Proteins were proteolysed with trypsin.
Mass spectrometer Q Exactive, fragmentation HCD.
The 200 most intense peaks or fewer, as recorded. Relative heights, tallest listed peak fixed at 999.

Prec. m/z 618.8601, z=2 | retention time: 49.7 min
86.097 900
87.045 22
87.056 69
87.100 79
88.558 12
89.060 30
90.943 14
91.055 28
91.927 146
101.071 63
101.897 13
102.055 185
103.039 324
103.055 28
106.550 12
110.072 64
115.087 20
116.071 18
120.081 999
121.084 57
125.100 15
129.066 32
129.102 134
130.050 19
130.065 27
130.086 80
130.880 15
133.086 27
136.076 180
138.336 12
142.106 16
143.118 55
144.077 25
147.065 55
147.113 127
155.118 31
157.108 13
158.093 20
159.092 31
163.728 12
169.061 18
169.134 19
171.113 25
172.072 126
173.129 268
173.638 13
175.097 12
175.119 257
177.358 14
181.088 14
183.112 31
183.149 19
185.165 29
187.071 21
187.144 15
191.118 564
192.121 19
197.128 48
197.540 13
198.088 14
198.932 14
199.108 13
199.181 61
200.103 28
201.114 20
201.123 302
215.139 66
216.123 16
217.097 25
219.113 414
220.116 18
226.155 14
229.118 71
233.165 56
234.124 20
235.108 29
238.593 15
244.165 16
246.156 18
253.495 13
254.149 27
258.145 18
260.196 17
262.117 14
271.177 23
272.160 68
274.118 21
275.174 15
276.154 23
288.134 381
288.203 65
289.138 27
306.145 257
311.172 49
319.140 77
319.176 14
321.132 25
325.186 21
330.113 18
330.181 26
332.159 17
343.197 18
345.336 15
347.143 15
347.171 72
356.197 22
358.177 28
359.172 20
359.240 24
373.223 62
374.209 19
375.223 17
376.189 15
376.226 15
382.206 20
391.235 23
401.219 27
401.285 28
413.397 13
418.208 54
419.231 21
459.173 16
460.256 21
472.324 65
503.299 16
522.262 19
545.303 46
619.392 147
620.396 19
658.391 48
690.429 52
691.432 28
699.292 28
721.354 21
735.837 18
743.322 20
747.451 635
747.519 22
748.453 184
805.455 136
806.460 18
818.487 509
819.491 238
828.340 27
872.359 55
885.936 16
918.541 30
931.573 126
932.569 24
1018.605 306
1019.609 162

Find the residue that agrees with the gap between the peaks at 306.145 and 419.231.
The distance between the peaks is 113.086, which fits the residue mass of leucine or isoleucine (L/I), 113.084.

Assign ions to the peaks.
86.10 immonium L/I
87.10 immonium L/I+i
101.07 int AG-CO
120.08 immonium F
121.08 immonium F+i
129.07 int AG
157.11 y1-H2O
158.09 y1-NH3
173.13 int SL-CO
175.12 y1
183.11 int SL-H2O
191.12 a2
192.12 a2+i
200.10 int AGA
201.12 int SL
217.10 int FS-H2O
219.11 b2
220.12 b2+i
235.11 int FS
254.15 int SLA-H2O
271.18 y2-NH3
272.16 int SLA
288.13 b3-H2O
288.20 y2
289.14 b3-H2O+i
306.15 b3
347.17 int AGAF
391.24 a4
401.22 b4-H2O
401.29 y3
419.23 b4
472.32 y4
690.43 y6
691.43 y6+i
747.45 y7
748.45 y7+i
818.49 y8
819.49 y8+i
931.57 y9
932.57 y9+i
1018.61 y10
1019.61 y10+i

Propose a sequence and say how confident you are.
AFSLAGAFAIIR 99%

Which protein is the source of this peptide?
DUF4956 domain-containing protein (Cthe_0241, A3DC01, Acetivibrio thermocellus), residues 75 to 86.